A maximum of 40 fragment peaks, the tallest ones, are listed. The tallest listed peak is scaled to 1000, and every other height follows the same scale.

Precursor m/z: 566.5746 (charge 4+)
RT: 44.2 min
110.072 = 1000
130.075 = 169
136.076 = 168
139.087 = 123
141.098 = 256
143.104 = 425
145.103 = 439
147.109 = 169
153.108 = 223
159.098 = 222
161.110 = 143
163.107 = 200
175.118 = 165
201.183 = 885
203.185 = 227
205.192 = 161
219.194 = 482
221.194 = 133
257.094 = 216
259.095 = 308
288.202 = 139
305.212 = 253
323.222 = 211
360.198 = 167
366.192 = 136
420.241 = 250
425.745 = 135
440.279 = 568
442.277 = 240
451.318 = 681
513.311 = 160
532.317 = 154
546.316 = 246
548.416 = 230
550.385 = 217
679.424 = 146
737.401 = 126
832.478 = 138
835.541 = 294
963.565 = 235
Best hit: [iTRAQ8plex]-HAHSILQFQFAEVK[iTRAQ8plex] - confident
Mods: an iTRAQ 8-plex tag on the N-terminus and an iTRAQ 8-plex tag on K14
Calculated monoisotopic mass: 2262.2734 Da
Precursor error: -1.8 ppm
Explained intensity: 35%
Protein match: Leucine-rich repeat flightless-interacting protein 1 (LRRFIP1, Q32MZ4)
Residues the ladder does not order: H3-S4, F8-A11
Peak annotations: 110.072 H immonium, 305.212 cleaved tag, 360.198 b4-H2O++, 425.745 b5++, 442.277 b1, 451.318 y1, 513.311 b2, 546.316 b7++, 550.385 y2, 679.424 y3, 737.401 b4, 832.478 b5-H2O, 963.565 b6

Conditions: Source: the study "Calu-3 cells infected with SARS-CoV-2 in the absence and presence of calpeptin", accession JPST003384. The sample originates from Homo sapiens. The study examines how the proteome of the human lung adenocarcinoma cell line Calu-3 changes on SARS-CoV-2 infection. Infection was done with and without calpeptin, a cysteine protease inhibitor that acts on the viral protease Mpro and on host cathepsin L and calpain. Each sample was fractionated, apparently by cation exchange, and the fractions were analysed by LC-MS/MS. The sample: strain: Calu-3; material: cells. Proteolysis was carried out with trypsin. The instrument was TripleTOF 5600.